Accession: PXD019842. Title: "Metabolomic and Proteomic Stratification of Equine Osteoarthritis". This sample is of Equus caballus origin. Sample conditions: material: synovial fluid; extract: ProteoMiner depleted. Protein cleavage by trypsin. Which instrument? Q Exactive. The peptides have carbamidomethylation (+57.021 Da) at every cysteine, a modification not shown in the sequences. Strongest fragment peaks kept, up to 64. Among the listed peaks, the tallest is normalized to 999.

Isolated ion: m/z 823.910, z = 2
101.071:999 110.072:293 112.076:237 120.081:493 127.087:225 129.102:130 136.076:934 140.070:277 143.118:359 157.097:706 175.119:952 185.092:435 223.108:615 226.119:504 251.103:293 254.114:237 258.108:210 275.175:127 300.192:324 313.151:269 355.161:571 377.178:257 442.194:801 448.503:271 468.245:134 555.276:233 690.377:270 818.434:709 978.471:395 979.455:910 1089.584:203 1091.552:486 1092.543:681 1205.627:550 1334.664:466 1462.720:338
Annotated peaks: nothing assigned
First choice: none found
Neutral mass: 1645.805 Da